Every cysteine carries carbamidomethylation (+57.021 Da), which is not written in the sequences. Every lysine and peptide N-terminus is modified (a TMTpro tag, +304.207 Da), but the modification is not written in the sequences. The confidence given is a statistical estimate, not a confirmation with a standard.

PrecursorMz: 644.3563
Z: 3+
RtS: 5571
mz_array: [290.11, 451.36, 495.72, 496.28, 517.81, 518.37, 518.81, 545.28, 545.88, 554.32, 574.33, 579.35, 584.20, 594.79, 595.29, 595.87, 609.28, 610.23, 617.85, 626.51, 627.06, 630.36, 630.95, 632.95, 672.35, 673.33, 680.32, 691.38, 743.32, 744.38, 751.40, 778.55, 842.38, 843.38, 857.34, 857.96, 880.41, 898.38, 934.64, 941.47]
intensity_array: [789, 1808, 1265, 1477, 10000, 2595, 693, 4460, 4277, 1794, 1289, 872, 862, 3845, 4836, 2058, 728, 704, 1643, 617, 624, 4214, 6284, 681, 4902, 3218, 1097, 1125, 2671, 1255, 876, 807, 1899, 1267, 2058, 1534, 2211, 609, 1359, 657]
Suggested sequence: LDGTWLVVAPVGEDR
How sure: 0.90
Bonds covered: 6 of 14
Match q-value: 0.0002
Assigned peaks: y2 290.11 | y6 672.35 | y7 743.32 | y8 842.38 | y9 941.47 | b4 691.38 | b7^2 545.28 | b8^2 595.29 | b9^2 630.36 | y7 13C 744.38 | y8 13C 843.38

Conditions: The sample was sourced from Streptomyces formicae. Recorded for this sample: material: whole-cell biomass; medium: SFM agar; time: 5 days growth. Protease: trypsin. MS instrument: Orbitrap Eclipse | fragmentation: CID. Low-resolution MS/MS; allow 0.5 m/z on fragment masses.